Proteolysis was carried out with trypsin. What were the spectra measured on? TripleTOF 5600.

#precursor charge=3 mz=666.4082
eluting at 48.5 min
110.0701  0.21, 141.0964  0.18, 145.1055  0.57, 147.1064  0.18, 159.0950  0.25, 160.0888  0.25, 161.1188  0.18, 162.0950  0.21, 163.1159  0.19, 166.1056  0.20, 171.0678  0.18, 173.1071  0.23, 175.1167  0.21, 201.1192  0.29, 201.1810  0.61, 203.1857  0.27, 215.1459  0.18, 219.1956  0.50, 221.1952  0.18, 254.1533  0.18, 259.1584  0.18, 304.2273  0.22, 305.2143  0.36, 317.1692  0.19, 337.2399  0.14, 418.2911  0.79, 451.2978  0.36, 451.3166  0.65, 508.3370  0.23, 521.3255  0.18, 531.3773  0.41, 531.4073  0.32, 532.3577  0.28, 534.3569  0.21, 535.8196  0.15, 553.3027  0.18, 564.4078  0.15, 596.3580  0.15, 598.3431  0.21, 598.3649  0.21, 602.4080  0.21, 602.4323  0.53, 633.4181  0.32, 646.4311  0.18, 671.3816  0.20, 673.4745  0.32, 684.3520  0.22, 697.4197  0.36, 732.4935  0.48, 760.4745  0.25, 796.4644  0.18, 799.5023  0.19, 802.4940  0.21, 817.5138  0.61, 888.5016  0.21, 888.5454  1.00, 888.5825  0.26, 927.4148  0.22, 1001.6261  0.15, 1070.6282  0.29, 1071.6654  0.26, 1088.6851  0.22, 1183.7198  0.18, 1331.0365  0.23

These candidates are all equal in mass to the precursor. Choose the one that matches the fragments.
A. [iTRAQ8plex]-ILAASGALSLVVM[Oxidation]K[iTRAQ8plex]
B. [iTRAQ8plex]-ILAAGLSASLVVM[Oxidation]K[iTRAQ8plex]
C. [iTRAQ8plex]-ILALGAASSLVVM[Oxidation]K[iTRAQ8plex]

Result: A, [iTRAQ8plex]-ILAASGALSLVVM[Oxidation]K[iTRAQ8plex].

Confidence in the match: 0.99
Peak labels: {"b7+": 888.5454, "b1+": 418.2911, "y1+": 451.3166, "b6+": 817.5138, "a5+": 732.4935, "b2+": 531.3773, "y3+": 697.4197, "y3-CH4SO+": 633.4181, "b9-H2O+": 1070.6282, "b5+": 760.4745, "y2+": 598.3431, "b3+": 602.4080, "b6-H2O+": 799.5023, "b10-H2O+": 1183.7198, "b8+": 1001.6261}